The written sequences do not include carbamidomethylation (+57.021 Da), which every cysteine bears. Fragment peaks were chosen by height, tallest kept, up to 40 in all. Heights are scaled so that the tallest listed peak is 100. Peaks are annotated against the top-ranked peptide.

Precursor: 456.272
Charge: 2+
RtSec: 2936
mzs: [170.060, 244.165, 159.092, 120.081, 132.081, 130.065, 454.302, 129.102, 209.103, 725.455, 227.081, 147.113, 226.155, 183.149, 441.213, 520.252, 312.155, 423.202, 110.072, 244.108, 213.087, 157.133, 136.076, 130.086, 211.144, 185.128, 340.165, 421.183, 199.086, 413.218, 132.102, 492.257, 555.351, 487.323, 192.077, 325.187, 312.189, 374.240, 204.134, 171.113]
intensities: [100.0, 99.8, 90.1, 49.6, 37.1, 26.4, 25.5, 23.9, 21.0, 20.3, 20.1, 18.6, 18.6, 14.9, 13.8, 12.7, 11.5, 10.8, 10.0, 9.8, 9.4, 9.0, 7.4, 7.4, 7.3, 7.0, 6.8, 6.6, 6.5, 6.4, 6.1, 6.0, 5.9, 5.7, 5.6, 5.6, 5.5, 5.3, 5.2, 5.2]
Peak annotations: 129.102: y_1-H2O; 130.086: y_1-NH3; 147.113: y_1; 159.092: Imm-W; 226.155: y_2-H2O; 244.108: b_2; 244.165: y_2; 312.189: internal LTP; 454.302: y_4; 555.351: y_5; 725.455: y_7
Ranked matches:
1. WGLTPLPK	99%
Modified residues: none | Formula: C45H70N10O10 | Explained intensity: 43% | Backbone bonds with an ion: 6 of 7 | Taxon: Synechococcus elongatus | Observed mass: 910.529 Da

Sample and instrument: The sample is from Synechococcus elongatus PCC 7942 = FACHB-805. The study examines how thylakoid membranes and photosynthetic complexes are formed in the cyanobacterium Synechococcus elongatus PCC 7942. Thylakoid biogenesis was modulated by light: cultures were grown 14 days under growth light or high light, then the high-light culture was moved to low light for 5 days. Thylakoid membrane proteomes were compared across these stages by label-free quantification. Experimental condition: strain: PCC 7942; material: isolated thylakoid membranes; genotype: wild type; medium: BG11; treatment: growth light (40 µmol photons m-2 s-1); time: 14 days. The protease here was trypsin. Recorded on Q Exactive.